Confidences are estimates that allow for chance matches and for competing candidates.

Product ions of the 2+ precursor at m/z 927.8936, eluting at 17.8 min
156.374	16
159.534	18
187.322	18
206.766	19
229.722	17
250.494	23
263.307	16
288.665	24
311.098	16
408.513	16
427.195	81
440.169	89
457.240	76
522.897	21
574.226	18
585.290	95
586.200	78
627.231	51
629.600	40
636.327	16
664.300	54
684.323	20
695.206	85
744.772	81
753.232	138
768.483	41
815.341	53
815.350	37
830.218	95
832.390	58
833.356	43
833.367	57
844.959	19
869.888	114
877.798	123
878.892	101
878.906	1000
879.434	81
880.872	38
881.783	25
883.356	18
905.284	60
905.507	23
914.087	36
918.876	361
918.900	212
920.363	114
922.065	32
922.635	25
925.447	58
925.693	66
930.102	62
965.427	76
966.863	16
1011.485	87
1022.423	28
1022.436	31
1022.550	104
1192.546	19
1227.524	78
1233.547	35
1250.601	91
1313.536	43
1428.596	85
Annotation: y3 at 427.20 | b8-H2O at 815.34 | b8 at 833.36 | parent-H3PO4(2+) at 878.91 | parent-H2O(2+) at 918.88 | y8 at 965.43 | y9 at 1022.44 | y11 at 1192.55 | b14 at 1428.60
Best match: EESESTAVGQAHSDIS[Phospho]K - 90%
Modifications: phosphorylation on S16 | Precursor mass error: +2.5 ppm | Explained intensity: 37% | Bond coverage: 4 of 16 | Organism: Homo sapiens | Neutral mass: 1853.773 Da | Order taken from the database: E1-T6, A7-V8, Q10-D14, I15-K17

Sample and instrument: The sample was obtained from Homo sapiens. Experimental condition: strain: HEK293T; material: cell lysate; extract: TiO2 phosphopeptide enrichment; genotype: GFP only (control). The proteins underwent trypsin digestion.